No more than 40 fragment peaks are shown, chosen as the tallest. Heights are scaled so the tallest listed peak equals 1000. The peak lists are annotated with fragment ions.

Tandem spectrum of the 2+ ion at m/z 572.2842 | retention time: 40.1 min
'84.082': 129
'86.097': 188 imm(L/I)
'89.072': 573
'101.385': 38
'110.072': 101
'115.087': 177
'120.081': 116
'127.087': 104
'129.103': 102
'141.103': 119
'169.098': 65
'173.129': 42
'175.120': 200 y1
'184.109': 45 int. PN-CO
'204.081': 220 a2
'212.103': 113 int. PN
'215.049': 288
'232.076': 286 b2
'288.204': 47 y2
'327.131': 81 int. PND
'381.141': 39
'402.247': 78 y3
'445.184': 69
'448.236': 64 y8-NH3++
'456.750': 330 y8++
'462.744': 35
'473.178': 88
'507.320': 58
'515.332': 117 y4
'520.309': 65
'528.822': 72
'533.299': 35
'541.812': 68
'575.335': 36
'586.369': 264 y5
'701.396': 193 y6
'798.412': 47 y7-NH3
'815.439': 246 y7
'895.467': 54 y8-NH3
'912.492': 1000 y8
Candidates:
1. AC(+57.02)PNDALNLR	99%
Mass error: +3.1 ppm
Cleavages seen: 8 of 9
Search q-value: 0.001
Precursor neutral mass: 1142.554 Da
Cleavage: one end was not made by the enzyme

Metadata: The biological material was derived from Methanococcus maripaludis. Sample conditions: strain: JJ (DSM 2067); genome: CP026606; material: cells; medium: McSe medium. Peptides were produced with trypsin as the protease. The measurements used Q Exactive as the mass spectrometer and HCD for fragmentation.